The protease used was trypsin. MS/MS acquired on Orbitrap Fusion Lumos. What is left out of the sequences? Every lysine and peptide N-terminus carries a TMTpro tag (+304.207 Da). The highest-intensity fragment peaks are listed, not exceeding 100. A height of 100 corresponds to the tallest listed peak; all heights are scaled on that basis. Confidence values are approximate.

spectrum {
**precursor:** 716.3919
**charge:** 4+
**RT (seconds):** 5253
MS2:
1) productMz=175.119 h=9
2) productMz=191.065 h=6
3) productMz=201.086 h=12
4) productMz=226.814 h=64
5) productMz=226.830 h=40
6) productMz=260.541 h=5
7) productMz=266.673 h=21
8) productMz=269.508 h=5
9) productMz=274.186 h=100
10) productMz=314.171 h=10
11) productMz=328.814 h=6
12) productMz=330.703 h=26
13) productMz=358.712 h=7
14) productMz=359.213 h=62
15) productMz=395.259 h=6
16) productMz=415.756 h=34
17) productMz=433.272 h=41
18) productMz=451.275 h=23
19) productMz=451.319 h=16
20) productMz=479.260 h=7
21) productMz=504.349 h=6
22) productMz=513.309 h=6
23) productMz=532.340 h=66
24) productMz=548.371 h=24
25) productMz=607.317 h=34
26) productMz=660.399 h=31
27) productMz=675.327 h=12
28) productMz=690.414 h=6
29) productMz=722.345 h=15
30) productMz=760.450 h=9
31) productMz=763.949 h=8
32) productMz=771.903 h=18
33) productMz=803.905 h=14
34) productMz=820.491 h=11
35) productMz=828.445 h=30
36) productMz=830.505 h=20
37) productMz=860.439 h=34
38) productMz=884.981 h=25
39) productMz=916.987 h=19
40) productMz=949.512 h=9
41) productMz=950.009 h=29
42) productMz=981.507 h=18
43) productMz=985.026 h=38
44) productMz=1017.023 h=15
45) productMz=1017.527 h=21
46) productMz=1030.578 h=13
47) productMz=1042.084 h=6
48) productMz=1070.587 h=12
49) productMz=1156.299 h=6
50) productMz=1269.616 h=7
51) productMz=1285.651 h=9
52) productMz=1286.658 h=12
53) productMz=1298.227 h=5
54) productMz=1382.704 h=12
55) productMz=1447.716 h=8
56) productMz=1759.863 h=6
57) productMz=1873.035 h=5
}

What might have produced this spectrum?
GAVQGIAELITRPGLM(ox)NVDFADVR
Match probability: 99%

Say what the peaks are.
- 274.186: y2
- 532.340: b3
- 433.272: b2
- 985.026: y18-CH4SO++
- 607.317: y5
- 860.439: y15++
- 660.399: b4
- 828.445: y15-CH4SO++
- 884.981: y16-CH4SO++
- 1017.527: y18++ isotope
- 830.505: b6
- 916.987: y16++
- 771.903: y14-CH4SO++
- 981.507: y17++
- 722.345: y6
- 1017.023: y18++
- 803.905: y14++
- 1030.578: b8
- 675.327: y12++
- 201.086: internal-AE
- 1286.658: b22-NH3++
- 314.171: internal-IAE
- 949.512: y17-CH4SO++
- 1285.651: y12-CH4SO
- 175.119: y1
- 504.349: a3

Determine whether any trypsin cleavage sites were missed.
No.

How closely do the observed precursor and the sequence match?
Against the calculated m/z of 716.3921, the error is -0.3 ppm.

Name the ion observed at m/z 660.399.
m/z 660.399 corresponds to b4, i.e. the first 4 residues (GAVQ), charge 1+.

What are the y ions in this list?
y1, y2, y5, y6, y12, y14, y15, y16, y17 and y18.